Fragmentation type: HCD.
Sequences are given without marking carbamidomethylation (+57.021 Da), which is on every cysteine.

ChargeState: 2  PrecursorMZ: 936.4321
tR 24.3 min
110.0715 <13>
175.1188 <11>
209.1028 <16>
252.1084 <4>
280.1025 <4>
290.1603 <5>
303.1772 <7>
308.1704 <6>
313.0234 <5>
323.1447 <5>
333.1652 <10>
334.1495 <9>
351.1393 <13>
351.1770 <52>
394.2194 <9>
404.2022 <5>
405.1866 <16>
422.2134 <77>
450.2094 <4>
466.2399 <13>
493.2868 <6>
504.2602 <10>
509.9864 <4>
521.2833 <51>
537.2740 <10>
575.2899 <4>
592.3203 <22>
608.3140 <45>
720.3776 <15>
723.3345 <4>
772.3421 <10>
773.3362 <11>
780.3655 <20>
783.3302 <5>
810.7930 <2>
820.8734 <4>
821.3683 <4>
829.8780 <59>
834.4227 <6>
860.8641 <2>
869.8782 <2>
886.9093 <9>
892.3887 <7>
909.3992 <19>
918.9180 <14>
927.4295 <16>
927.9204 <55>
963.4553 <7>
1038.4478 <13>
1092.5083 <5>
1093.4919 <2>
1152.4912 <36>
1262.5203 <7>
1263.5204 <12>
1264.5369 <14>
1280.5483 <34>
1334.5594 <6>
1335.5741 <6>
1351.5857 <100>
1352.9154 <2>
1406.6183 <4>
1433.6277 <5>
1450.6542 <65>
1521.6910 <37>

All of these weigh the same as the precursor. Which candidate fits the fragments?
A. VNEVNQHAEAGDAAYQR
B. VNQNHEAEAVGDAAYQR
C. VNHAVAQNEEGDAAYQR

VNHAVAQNEEGDAAYQR (C). Matches (b and y ions) = 13 for A, 13 for B and 25 for C.

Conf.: 99%
Annotated peaks: 175.1188 (y(1)), 303.1772 (y(2)), 466.2399 (y(3)), 537.2740 (y(4)), 608.3140 (y(5)), 723.3345 (y(6)), 780.3655 (y(7)), 909.3992 (y(8)), 1038.4478 (y(9)), 1152.4912 (y(10)), 1280.5483 (y(11)), 1351.5857 (y(12)), 1450.6542 (y(13)), 1521.6910 (y(14)), 829.8780 (y(15)^2), 886.9093 (y(16)^2), 351.1770 (b(3)), 422.2134 (b(4)), 521.2833 (b(5)), 592.3203 (b(6)), 720.3776 (b(7)), 834.4227 (b(8)), 963.4553 (b(9)), 1092.5083 (b(10)), 1406.6183 (b(14)), 1263.5204 (y(11)-17), 1334.5594 (y(12)-17), 1433.6277 (y(13)-17), 820.8734 (y(15)-18^2), 821.3683 (y(15)-17^2), 333.1652 (b(3)-18), 334.1495 (b(3)-17), 404.2022 (b(4)-18), 405.1866 (b(4)-17), 504.2602 (b(5)-17), 575.2899 (b(6)-17), 394.2194 (a(4)), 493.2868 (a(5)), 927.4295 (precursor-18^2), 927.9204 (precursor-17^2), 209.1028 (internal HA), 252.1084 (internal NH), 308.1704 (internal HAV), 323.1447 (internal NHA), 110.0715 (imm H), 1335.5741 (y(12)-17+i)